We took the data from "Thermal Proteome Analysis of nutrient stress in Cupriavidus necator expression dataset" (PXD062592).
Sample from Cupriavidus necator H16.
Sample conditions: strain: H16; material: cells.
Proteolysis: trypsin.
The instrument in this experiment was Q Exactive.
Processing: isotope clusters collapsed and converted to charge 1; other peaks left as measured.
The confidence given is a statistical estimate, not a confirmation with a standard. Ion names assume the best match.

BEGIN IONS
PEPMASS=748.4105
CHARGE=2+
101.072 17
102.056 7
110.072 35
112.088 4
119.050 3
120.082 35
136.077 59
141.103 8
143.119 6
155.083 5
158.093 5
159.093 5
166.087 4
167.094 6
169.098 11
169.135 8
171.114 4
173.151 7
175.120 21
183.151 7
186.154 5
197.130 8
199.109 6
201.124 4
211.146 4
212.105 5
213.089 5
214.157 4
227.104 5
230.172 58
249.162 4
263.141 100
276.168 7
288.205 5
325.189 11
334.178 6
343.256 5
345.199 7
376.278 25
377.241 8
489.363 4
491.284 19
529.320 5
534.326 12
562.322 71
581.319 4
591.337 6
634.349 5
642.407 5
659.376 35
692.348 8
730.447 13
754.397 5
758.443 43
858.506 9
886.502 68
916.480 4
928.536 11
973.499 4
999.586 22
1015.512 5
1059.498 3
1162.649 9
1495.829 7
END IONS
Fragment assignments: [(263.141, "y2"), (562.322, "b3"), (886.502, "b6"), (136.077, "imm. Y"), (230.172, "cleaved tag"), (758.443, "b5"), (120.082, "imm. F"), (659.376, "b4"), (999.586, "b7"), (491.284, "b2"), (101.072, "imm. Q"), (730.447, "a5"), (534.326, "a3"), (325.189, "internal-PVQ"), (169.098, "internal-AP"), (1162.649, "b8"), (858.506, "a6"), (377.241, "b1"), (197.130, "internal-PV"), (169.135, "internal-PV-CO"), (141.103, "internal-AP-CO"), (1495.829, "precursor"), (334.178, "y3"), (166.087, "y1")]
Sequence: [TMT6plex]-FNAPVQIYAPF
Assignment confidence: secure
Monoisotopic mass: 1494.8074 Da
Error: -0.6 ppm
Explained intensity: 70%
Bonds covered: 10 of 10
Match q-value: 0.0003
Protein match: ABC-type transporter, periplasmic component: HAAT family (livK2, Q0K7B6)
Location: 320-330
Protein's organism: Cupriavidus necator
Measured neutral mass: 1494.806 Da
Order not fixed by the main ion series: none